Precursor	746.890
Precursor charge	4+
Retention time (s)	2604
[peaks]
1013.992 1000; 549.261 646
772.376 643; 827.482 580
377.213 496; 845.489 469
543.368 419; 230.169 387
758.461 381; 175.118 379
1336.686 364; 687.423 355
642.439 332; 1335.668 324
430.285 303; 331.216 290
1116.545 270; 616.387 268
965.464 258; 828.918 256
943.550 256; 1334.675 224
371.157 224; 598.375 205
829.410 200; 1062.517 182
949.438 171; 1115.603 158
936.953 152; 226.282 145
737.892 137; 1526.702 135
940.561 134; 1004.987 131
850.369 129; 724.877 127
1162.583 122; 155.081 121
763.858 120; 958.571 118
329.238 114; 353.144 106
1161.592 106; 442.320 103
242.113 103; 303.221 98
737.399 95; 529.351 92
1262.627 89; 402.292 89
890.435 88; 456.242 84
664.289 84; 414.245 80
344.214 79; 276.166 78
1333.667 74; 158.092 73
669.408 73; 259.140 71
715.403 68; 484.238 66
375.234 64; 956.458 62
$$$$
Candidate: (tmt)-VLSSAASLPGSELPSSRPEGSQGGELSR (confident)
Modifications: a TMT 6/10/11-plex tag on the N-terminus | Elemental formula: C122[13C]4H211N36[15N]O46 | Cleavages seen: 15 of 27 | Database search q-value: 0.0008 | From protein: Protein transport protein Sec16A (SEC16A, O15027) | Species: Homo sapiens | Precursor neutral mass: 2983.531 Da
Peak identities:
- y(20)++, 1013.992
- y(15)++, 772.376
- b(7)-H2O, 827.482
- b(7), 845.489
- tag ion, 230.169
- b(6), 758.461
- y(1), 175.118
- b(5), 687.423
- b(4), 616.387
- y(19)++, 965.464
- y(16)++, 828.918
- internal PGSE, 371.157
- b(4)-H2O, 598.375
- y(18)++, 936.953
- y(15)-NH3, 1526.702
- b(8)-H2O, 940.561
- y(20)-H2O++, 1004.987
- internal PG, 155.081
- y(15)-NH3++, 763.858
- b(8), 958.571
- b(1), 329.238
- b(2), 442.320
- internal PGS, 242.113
- b(3), 529.351
- y(9), 890.435
- y(1)-NH3, 158.092
- b(5)-H2O, 669.408
- internal PGSEL, 484.238
- y(3), 375.234
- y(19)-H2O++, 956.458

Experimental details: Organism(s): Homo sapiens. Peptides were produced with trypsin as the protease. Instrument used: Orbitrap Fusion. Fragmentation used: HCD.